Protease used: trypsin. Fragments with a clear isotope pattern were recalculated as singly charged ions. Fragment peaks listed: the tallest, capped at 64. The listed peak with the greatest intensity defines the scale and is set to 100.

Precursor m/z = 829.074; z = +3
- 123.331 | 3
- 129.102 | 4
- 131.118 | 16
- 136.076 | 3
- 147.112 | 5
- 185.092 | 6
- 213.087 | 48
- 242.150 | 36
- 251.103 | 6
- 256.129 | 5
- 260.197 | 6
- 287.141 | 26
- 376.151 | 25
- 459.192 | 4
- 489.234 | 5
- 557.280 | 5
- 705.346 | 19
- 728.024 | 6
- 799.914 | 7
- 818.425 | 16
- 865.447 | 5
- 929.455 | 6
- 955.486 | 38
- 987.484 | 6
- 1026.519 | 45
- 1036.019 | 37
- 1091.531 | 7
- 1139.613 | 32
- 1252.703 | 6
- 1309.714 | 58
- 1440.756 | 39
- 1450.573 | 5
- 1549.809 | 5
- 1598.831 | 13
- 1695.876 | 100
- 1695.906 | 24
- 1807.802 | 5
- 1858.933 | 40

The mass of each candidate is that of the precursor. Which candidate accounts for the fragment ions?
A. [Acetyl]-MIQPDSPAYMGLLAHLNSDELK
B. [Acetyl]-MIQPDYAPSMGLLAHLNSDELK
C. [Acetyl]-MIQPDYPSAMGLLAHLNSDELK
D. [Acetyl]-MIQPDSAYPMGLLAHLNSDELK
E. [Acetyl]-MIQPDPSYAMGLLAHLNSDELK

C, which is [Acetyl]-MIQPDYPSAMGLLAHLNSDELK. b and y ions matched to peaks: 14 for A, 15 for B, 17 for C, 14 for D and 14 for E.

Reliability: 99%
Peak labels: y16+ (1695.876) | y12+ (1309.714) | int PD (213.087) | y9+ (1026.519) | y17+ (1858.933) | y13+ (1440.756) | y8+ (955.486) | y19++ (1036.019) | int IQ (242.150) | y10+ (1139.613) | b2+ (287.141) | int PDY (376.151) | y6+ (705.346) | y7+ (818.425) | y15+ (1598.831) | y20-NH3++ (1091.531) | y15++ (799.914) | y2+ (260.197) | y11+ (1252.703) | y18++ (987.484) | int PS (185.092) | y1+ (147.112) | int PSAMGL (557.280) | int PSA (256.129) | y1-H2O+ (129.102) | Y immonium (136.076)